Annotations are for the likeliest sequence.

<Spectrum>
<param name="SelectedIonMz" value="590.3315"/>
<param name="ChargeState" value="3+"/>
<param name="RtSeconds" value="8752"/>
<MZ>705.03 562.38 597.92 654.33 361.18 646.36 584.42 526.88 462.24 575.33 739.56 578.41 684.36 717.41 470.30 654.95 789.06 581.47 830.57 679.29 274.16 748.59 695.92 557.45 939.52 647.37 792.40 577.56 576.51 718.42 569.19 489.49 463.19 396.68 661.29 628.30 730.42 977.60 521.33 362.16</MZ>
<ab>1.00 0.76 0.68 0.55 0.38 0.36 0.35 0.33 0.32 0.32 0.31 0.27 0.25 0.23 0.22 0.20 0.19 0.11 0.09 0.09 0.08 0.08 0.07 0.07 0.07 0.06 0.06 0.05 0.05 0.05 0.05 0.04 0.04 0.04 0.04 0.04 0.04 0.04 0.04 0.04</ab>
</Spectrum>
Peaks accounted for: 274.16 y2 +VR, 361.18 y3 +S, 462.24 y4 +T, 575.33 y5 +L, 646.36 y6 +A, 717.41 y7 +A, 830.57 y8 +L, 977.60 y9 +M(+15.99), 489.49 y9^2+, 581.47 y11^2+ +AL, 521.33 b3 +(+229.16)-AGY, 679.29 b5 +SA, 792.40 b6 +L, 939.52 b7 +M(+15.99), 470.30 b7^2+, 526.88 b8^2+ +L, 562.38 b9^2+ +A, 597.92 b10^2+ +A, 654.33 b11^2+ +L, 705.03 b12^2+ +T, 748.59 b13^2+ +S, 628.30 y6-H2O, 661.29 b5-H2O, 695.92 b12-H2O^2+, 739.56 b13-H2O^2+, 789.06 b14-H2O^2+, 584.42 p-H2O^3+, 362.16 y3 13C, 463.19 y4 13C, 576.51 y5 13C, 647.37 y6 13C, 718.42 y7 13C
Possible identities:
* (+229.16)-AGYSALM(+15.99)LAALTSVR (0.99)
Modified residues: a TMT 6/10/11-plex tag on the N-terminus and oxidation on M7
Formula: C75[13C]4H134N19[15N]O23S
Calculated mass: 1767.9756 Da
Bond coverage: 11 of 14
Protein match: KN motif and ankyrin repeat domain-containing protein 3 (KANK3, Q6NY19)
Residues: 656-670
Species: Homo sapiens
Precursor neutral mass: 1767.973 Da

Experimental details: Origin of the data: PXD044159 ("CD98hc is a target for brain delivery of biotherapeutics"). The biological source of the sample is Homo sapiens. Digest: trypsin. For these measurements the instrument was Orbitrap Fusion and fragmentation was done by CID. Fragment masses are of low resolution, good to about 0.5 m/z.